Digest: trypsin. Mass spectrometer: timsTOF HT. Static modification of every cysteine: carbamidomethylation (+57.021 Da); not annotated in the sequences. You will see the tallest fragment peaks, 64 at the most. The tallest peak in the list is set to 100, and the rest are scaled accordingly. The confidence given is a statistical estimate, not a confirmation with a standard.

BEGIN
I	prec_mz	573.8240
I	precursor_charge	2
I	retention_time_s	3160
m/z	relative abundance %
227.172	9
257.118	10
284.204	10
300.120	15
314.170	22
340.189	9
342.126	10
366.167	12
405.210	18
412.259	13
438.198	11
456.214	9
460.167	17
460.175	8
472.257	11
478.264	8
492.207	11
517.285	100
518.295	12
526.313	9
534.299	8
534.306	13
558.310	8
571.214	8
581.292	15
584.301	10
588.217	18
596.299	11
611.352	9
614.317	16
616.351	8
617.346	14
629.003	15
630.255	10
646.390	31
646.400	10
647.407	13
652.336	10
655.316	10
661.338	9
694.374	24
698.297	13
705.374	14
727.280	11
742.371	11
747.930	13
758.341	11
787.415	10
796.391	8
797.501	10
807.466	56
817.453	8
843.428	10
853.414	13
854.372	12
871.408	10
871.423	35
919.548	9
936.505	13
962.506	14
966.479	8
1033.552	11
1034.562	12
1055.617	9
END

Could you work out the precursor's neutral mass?
Applying (m/z − 1.00728) × 2 yields 1145.633 Da.

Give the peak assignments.
517.29: y9^2
807.47: y7
694.37: y6
581.29: y5
936.51: y8
1034.56: y9 13C
1033.55: y9
340.19: b3

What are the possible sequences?
LPEILEGFTK
Est. probability: 99%
Lower-ranked matches: none in contention